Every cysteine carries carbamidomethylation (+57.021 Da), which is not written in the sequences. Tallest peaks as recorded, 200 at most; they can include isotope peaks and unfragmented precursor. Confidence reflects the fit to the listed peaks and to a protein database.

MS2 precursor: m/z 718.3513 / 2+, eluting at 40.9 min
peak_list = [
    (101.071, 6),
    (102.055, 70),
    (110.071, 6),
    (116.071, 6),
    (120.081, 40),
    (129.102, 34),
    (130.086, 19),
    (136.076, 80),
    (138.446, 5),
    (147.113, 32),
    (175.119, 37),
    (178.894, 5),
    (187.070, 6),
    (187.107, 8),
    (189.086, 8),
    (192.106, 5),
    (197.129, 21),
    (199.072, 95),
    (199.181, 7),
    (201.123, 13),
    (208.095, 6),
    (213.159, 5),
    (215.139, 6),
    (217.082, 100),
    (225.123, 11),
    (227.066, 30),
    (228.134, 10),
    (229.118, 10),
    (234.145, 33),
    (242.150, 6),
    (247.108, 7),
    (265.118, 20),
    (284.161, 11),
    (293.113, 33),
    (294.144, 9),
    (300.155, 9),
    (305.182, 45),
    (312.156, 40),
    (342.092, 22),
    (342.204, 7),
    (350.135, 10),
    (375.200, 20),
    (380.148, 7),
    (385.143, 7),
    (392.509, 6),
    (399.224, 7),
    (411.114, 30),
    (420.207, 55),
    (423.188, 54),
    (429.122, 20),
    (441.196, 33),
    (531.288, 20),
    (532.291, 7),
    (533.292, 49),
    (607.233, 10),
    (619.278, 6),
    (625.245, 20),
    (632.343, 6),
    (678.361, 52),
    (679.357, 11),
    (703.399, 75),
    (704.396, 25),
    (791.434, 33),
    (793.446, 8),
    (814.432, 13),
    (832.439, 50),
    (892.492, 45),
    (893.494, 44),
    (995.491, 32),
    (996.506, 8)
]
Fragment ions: y1 +K = 147.113, y2 +S = 234.145, y3 +A = 305.182, y4 +D = 420.207, y5 +L = 533.292, y7 +GI = 703.399, y8 +E = 832.439, b2 +(pyro)-QL = 225.123, b3 +S = 312.156, b4 +E = 441.196, y1-H2O = 129.102, y1-NH3 = 130.086, y8-H2O = 814.432, b2-NH3 = 208.095, b3-H2O = 294.144, b4-H2O = 423.188, a2 = 197.129, a3 = 284.161, int(EG) = 187.070, int(SE-CO) = 189.086, int(SE-H2O) = 199.072, int(LS) = 201.123, int(SE) = 217.082, int(LD) = 229.118, int(EY-CO) = 265.118, int(EY) = 293.113, int(EGI) = 300.155, int(ILD) = 342.204, int(YEG) = 350.135, int(GILD) = 399.224, Q immonium = 101.071, E immonium = 102.055, Y immonium = 136.076
Ranked matches:
1) (pyro)-QLSEYEGILDASK: very high, 99%
Elemental formula: C63H98N14O24
Error: +0.1 ppm
Intensity explained: 63%
Cleavages seen: 10 of 12
From protein: Protein phosphatase Slingshot homolog 1 (SSH1, Q8WYL5)
Location: 439-451
Observed mass: 1434.688 Da
Stretches of unproven order: Q1-L2, G7-I8

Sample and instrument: Species of origin: Homo sapiens. Sample conditions: run type: fraction series; material: post-mortem brain tissue; clinical group: dementia; fraction: ERLIC fraction 14. Proteins were cut into peptides with trypsin. Precursors were fragmented using HCD.